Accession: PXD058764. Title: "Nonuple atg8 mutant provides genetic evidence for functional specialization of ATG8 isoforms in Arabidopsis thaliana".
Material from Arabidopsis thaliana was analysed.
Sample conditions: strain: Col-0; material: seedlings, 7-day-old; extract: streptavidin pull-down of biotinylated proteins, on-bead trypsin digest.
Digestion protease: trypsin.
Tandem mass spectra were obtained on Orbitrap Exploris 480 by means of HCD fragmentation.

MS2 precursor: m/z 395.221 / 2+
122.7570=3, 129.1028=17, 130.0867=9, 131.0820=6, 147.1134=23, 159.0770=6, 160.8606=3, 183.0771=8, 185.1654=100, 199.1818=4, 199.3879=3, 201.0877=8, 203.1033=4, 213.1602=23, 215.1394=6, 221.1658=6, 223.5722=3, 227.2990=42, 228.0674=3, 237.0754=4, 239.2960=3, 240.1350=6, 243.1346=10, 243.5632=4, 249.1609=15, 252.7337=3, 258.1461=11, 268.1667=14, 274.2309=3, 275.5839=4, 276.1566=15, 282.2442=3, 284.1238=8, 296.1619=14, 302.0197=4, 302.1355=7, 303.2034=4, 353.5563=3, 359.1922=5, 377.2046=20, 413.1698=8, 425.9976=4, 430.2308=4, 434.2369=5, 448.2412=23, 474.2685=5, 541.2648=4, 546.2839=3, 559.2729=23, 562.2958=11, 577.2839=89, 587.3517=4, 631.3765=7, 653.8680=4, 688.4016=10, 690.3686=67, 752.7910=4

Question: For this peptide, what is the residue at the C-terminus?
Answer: Lysine [K].

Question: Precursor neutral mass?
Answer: That works out to 788.427 Da: (m/z − 1.00728) × 2.

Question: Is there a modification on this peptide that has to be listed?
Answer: Modifications to report: none.

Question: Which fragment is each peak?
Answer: 147.1134 (y1 +K); 276.1566 (y2 +E); 377.2046 (y3 +T); 448.2412 (y4 +A); 577.2839 (y5 +E); 690.3686 (y6 +L); 213.1602 (b2 +VL); 129.1028 (y1-H2O); 130.0867 (y1-NH3); 258.1461 (y2-H2O); 359.1922 (y3-H2O); 430.2308 (y4-H2O); 559.2729 (y5-H2O); 185.1654 (a2); 183.0771 (internal-EA-H2O); 201.0877 (internal-EA); 215.1394 (internal-LE-CO); 243.1346 (internal-LE); 284.1238 (internal-EAT-H2O); 302.1355 (internal-EAT)

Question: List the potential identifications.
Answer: VLEATEK (confidence 0.99)

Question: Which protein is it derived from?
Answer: Chaperone protein ClpB3, chloroplastic (CLPB3, Q9LF37), residues 136 to 142; it is shared, with other genes numbering 1.

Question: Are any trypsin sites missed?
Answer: Zero missed sites.

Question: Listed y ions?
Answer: y1, y2, y3, y4, y5 and y6.